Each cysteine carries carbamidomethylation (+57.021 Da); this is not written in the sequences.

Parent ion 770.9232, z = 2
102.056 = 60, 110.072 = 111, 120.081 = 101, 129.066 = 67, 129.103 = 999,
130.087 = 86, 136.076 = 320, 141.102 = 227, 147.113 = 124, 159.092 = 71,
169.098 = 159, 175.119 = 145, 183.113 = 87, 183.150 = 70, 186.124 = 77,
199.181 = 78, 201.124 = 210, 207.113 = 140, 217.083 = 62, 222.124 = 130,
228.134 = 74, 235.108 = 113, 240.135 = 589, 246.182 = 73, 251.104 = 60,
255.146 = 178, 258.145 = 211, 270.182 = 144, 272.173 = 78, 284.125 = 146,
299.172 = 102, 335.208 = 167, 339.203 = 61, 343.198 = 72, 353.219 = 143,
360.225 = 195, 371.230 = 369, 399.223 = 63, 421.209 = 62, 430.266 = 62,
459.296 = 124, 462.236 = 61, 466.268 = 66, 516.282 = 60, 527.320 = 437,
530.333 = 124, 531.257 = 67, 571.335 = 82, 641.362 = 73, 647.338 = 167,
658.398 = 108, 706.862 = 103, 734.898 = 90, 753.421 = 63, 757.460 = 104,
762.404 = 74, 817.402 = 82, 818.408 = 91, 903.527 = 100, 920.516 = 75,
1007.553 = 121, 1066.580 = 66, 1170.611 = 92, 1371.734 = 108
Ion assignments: y1 +K 147.113; y2 +V 246.182; y3 +N 360.225; y4 +V 459.296; y5 +A 530.333; y6 +Q 658.398; y7 +V 757.460; y8 +Y 920.516; y9 +S 1007.553; y10 +Y 1170.611; b2 +EK 258.145; b3 +L 371.230; y1-H2O 129.103; y1-NH3 130.087; y3-NH3 343.198; y6-NH3 641.362; b2-H2O 240.135; b3-H2O 353.219; b4-H2O 516.282; a1 102.056; p-NH3++ 762.404; int. VQA 299.172; int. YVQA 462.236; immonium Y 136.076
What it could be:
  EKLYSYVQAVNVK, secure, 99%
Monoisotopic mass: 1539.8297 Da; Precursor error: +1.4 ppm; Explained intensity: 49%; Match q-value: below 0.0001; Measured neutral mass: 1539.832 Da; Residues the ladder does not order: E1-K2

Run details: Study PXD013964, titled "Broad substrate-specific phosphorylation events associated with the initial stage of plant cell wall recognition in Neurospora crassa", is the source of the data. organism=Neurospora crassa. The sample: strain: FGSC 2489; genotype: wild type; medium: Vogel's salts, pre-grown on 2% sucrose; treatment: D-galacturonic acid + L-rhamnose; dose: 1 mM each; time: 2 minute. For digestion, trypsin was used. The experiment used Q Exactive as its mass spectrometer.